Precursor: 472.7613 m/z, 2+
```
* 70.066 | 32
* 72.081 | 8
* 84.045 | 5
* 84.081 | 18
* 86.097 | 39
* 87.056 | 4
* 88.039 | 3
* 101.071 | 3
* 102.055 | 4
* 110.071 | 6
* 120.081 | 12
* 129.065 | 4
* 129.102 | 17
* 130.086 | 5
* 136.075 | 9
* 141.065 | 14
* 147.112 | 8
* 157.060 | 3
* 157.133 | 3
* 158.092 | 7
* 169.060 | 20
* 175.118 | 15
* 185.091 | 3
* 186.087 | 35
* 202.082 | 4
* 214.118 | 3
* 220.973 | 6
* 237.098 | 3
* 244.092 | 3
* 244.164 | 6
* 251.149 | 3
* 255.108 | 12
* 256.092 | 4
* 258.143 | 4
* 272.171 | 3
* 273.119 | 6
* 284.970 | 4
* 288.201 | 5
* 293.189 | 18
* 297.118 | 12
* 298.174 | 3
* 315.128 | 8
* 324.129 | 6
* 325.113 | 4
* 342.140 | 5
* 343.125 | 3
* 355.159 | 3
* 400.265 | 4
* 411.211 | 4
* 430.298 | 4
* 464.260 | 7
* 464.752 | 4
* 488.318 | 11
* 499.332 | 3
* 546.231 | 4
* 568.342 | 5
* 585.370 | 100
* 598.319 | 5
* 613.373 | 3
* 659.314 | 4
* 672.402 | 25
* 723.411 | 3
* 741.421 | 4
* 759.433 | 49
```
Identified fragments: immonium P at 70.066; immonium L/I at 86.097; immonium N at 87.056; a2 at 158.092; b2-17 at 169.060; y1 at 175.118; int SP at 185.091; b2 at 186.087; int NS at 202.082; b3-18 at 255.108; b3-17 at 256.092; b3 at 273.119; y2 at 288.201; y5^2+ at 293.189; int PSI at 298.174; b4-18 at 342.140; b4-17 at 343.125; y4 at 488.318; y5-17 at 568.342; y5 at 585.370; y6 at 672.402; y7-18 at 741.421; y7 at 759.433
Peptide matches:
1) ANSSPSILR: 0.99
PTMs: none; Mass error: -0.7 ppm; Intensity explained: 63%; From protein: Vitamin B6 transporter TPN1 (TPN1, P53099); Residues: 42-50; Neutral mass: 943.508 Da

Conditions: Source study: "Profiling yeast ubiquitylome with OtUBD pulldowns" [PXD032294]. The biological material was derived from Saccharomyces cerevisiae. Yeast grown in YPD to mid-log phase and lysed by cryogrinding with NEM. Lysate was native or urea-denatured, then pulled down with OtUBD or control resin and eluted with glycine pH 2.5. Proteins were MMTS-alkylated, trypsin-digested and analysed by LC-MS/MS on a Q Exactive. Recorded for this sample: material: whole cell lysate, affinity pulldown eluate; medium: YPD; time: mid-exponential phase. Enzyme used for proteolysis: trypsin. Spectra from Q Exactive.